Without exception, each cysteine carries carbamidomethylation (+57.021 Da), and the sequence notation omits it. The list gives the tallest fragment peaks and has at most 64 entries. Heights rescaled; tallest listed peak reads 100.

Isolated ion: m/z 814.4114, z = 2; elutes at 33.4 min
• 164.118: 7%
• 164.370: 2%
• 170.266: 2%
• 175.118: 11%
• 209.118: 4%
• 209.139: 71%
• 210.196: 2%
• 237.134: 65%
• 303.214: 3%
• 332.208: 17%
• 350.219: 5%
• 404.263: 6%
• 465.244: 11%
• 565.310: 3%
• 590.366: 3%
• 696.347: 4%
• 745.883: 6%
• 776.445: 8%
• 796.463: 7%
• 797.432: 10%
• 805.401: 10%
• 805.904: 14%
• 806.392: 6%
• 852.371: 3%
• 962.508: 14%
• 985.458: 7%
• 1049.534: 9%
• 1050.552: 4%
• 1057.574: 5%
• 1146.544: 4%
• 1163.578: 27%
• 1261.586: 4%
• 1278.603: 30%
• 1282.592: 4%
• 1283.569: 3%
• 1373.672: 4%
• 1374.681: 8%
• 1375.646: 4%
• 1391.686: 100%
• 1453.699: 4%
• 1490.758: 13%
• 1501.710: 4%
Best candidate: HVLDNSGEWSVTKR, 99%
PTMs: none
Molecular formula: C70H110N22O23
Mass error: -1.9 ppm
Explained intensity: 84%
Peak annotations:
175.118  y(1)
209.139  a(2)
237.134  b(2)
303.214  y(2)
332.208  b(3)-H2O
350.219  b(3)
404.263  y(3)
465.244  b(4)
590.366  y(5)
696.347  y(12)^2
745.883  y(13)^2
776.445  y(6)
805.401  prec-H2O^2
805.904  prec-NH3^2
962.508  y(8)
1049.534  y(9)
1146.544  y(10)-NH3
1163.578  y(10)
1261.586  y(11)-NH3
1278.603  y(11)
1373.672  y(12)-H2O
1391.686  y(12)
1453.699  b(13)
1490.758  y(13)

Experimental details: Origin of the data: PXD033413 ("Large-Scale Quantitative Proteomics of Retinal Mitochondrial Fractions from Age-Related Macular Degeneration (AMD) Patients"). The biological source of the sample is Homo sapiens. For digestion, trypsin was used. Measured on Orbitrap Fusion Lumos.